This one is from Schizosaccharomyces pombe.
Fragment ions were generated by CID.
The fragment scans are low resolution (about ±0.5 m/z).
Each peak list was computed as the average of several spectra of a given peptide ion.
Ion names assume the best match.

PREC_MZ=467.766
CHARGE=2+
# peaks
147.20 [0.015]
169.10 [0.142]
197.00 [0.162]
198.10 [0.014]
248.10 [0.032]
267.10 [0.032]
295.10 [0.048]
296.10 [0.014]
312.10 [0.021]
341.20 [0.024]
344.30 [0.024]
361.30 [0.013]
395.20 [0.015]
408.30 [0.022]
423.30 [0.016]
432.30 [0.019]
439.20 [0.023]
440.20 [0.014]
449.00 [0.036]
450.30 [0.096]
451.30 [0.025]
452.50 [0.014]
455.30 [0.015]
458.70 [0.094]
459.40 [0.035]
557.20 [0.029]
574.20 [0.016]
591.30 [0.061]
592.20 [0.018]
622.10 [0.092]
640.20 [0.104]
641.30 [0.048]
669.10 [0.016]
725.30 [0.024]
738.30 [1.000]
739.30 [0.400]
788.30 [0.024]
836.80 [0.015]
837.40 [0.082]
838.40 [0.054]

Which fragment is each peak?
248.10 = y2, 591.30 = y5, 738.30 = y6, 837.40 = y7, 197.00 = b2, 788.30 = b7, 557.20 = b5-NH3, 169.10 = a2, 458.70 = precursor-H2O^2, 592.20 = y5+i, 739.30 = y6+i, 838.40 = y7+i

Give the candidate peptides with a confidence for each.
{"PVFETITK": 0.99}

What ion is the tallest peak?
For m/z 738.30, the assignment is y6: the last 6 residues (FETITK), charge 1+.

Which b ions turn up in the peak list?
b2 and b7.

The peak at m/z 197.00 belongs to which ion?
mz=197.00; ion=b2; description=the first 2 residues (PV), charge 1+